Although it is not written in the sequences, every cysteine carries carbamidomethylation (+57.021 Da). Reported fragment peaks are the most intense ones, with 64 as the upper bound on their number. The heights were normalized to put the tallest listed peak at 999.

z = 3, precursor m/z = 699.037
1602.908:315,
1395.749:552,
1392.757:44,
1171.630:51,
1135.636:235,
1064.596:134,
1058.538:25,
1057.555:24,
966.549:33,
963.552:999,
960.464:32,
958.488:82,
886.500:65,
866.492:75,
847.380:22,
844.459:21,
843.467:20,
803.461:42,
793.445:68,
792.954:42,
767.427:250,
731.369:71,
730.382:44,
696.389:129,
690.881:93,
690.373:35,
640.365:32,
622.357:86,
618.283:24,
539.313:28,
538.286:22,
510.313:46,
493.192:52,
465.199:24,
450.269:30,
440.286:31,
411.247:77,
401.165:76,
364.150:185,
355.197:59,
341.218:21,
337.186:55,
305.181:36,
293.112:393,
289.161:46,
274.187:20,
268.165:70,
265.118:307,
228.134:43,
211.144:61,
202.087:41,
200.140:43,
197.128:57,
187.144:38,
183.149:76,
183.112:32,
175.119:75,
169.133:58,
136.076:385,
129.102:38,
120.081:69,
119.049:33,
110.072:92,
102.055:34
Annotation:
E immonium: 102.055
H immonium: 110.072
Y immonium: 136.076
int(PV-CO): 169.133
y1+: 175.119
int(PL-CO): 183.149
int(PV): 197.128
int(PL): 211.144
a2+: 265.118
int(PLG): 268.165
y2+: 274.187
b2+: 293.112
int(PLGS): 355.197
b3+: 364.150
y3+: 411.247
a4+: 465.199
b4+: 493.192
y4+: 510.313
int(PVAWVH): 690.373
y5+: 696.389
y6+: 767.427
y15-H2O++: 792.954
y15-NH3++: 793.445
b8+: 847.380
y7+: 866.492
b9+: 960.464
y8+: 963.552
y9+: 1064.596
y10+: 1135.636
y13+: 1392.757
y15+: 1602.908
Match: YEAEPLGSLATPVAWVHVR
Estimated confidence: near certain, 99%
Formula: C97H147N25O27 | Explained intensity: 70% | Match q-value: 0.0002

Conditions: The biological material was derived from Drosophila melanogaster. Sample conditions: strain: w1118; material: sperm from seminal vesicles; time: 7 days old; medium: cornmeal medium. Digestion was done with trypsin. Acquired on Q Exactive.